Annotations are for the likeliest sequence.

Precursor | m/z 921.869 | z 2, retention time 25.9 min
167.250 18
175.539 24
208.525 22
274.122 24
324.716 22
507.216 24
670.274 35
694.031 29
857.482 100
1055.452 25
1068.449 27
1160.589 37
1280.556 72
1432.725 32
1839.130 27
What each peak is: 1068.45 y9, 1280.56 y11 +PD, 274.12 b2 +IC[+57.0215]
Candidates:
1) IC[+57.0215]EC[+57.0215]PDGFHGPHC[+57.0215]EK, 0.60
2) something else, 0.40

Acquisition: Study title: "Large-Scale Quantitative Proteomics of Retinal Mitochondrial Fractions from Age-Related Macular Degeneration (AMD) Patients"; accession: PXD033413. The sample material stems from Homo sapiens. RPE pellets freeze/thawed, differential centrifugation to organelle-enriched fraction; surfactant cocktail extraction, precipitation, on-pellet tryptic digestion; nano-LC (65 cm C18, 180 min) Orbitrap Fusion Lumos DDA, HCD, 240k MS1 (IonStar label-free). Experimental condition: material: retinal pigment epithelium, organelle-enriched fraction; clinical group: early AMD (Minnesota Grading System stage 2). The digesting enzyme was trypsin. Acquisition was done on Orbitrap Fusion Lumos.